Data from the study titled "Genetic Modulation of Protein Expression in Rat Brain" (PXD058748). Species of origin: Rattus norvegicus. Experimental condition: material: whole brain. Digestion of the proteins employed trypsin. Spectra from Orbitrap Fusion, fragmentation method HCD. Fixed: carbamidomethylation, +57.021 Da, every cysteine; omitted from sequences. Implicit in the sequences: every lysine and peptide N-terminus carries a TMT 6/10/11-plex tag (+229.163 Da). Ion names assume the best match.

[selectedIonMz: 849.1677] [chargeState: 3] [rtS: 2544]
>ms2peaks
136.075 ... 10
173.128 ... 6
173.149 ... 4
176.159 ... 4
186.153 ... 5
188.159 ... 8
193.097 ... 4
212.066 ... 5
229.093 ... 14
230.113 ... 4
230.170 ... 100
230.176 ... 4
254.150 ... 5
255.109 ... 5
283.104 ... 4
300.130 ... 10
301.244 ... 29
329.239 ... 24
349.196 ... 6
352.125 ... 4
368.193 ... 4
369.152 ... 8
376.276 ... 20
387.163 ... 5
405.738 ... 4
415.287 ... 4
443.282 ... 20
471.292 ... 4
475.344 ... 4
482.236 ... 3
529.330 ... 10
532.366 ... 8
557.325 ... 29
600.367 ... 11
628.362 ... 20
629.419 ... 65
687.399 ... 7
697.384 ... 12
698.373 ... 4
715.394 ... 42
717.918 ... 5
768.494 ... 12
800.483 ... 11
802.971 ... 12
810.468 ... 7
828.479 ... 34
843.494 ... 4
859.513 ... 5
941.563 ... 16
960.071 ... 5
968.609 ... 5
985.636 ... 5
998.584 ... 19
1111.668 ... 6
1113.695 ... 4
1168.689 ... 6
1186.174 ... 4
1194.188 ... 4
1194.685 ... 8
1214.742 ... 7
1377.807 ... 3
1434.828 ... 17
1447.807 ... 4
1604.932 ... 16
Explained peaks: 376.28 y1 +K | 475.34 y2 +V | 532.37 y3 +G | 629.42 y4 +P | 985.64 y7 +SLR | 1113.70 y8 +Q | 1214.74 y9 +T | 1377.81 y10 +Y | 1434.83 y11 +G | 717.92 y11++ | 1604.93 y13 +GL | 802.97 y13++ | 859.51 y14++ +I | 329.24 b1 +V | 443.28 b2 +N | 557.33 b3 +N | 628.36 b4 +A | 715.39 b5 +S | 828.48 b6 +L | 941.56 b7 +I | 998.58 b8 +G | 1111.67 b9 +L | 1168.69 b10 +G | 768.49 y5-NH3 | 968.61 y7-NH3 | 697.38 b5-H2O | 698.37 b5-NH3 | 810.47 b6-H2O | 301.24 a1 | 415.29 a2 | 529.33 a3 | 600.37 a4 | 687.40 a5 | 800.48 a6 | 843.49 prec-NH3+++ | 229.09 int. NN | 230.11 int. TQ | 254.15 int. PGV | 300.13 int. NNA | 387.16 int. NNAS | 136.08 immonium Y | 230.17 whole tag
Sequences that fit:
1. VNNASLIGLGYTQSLRPGVK (confident)
PTMs: only the fixed ones; Monoisotopic mass: 2544.4794 Da; Precursor error: +0.8 ppm; Explained intensity: 86%; Bonds covered: 17 of 19; Taxon: Rattus norvegicus